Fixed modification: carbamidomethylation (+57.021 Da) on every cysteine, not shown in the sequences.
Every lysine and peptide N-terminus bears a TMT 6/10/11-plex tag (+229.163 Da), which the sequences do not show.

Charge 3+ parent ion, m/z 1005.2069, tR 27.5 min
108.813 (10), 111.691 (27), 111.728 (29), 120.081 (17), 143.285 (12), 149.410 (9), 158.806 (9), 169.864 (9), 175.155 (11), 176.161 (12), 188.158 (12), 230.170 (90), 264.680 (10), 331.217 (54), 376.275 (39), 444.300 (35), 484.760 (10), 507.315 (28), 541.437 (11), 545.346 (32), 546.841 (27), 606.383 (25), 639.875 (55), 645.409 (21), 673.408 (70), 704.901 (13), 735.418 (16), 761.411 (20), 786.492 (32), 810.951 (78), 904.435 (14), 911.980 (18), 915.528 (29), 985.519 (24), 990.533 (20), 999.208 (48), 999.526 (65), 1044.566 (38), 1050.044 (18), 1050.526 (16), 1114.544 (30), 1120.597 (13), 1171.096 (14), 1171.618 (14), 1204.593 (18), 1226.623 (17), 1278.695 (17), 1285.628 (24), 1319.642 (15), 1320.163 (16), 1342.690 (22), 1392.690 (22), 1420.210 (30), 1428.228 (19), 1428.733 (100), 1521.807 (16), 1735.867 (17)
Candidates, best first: {"TITQIEEFSDVNEGEKEVMK": "99%"}
Modified residues: only the fixed ones | Molecular formula: C123[13C]12H220N27[15N]3O44S | Mass error: +1.8 ppm | Intensity explained: 66% | Cleavages seen: 17 of 19 | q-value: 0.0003 | Protein: SUZ12 polycomb repressive complex 2 subunit (SUZ12, A0A8V1ADX2) | Neutral mass: 3012.599 Da | Order taken from the database: N12-E13, G14-E15
Peaks accounted for:
y(1) 376.275
y(2) 507.315
y(3) 606.383
y(4) 735.418
y(5)++ 546.841
y(7)++ 639.875
y(9) 1521.807
y(9)++ 761.411
y(10)++ 810.951
y(12)++ 911.980
y(13)++ 985.519
y(14)++ 1050.044
y(15)++ 1114.544
y(16)++ 1171.096
b(1) 331.217
b(2) 444.300
b(3) 545.346
b(4) 673.408
b(5) 786.492
b(6) 915.528
b(7) 1044.566
b(9) 1278.695
b(13) 1735.867
b(17)++ 1204.593
y(17)-NH3++ 1226.623
a(4) 645.409
precursor-H2O+++ 999.208
precursor-NH3+++ 999.526
immonium F 120.081
cleaved tag 230.170

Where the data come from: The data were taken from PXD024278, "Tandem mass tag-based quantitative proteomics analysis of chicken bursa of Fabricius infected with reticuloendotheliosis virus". Organism(s): Gallus gallus. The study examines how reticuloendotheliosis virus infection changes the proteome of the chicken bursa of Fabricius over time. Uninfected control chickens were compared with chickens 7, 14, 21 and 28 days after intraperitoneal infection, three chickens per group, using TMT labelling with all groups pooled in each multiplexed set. Experimental condition: strain: specific-pathogen-free chicken; material: bursa of Fabricius; fraction: 5. For digestion, trypsin was used. MS/MS on Q Exactive Plus, fragmentation by HCD.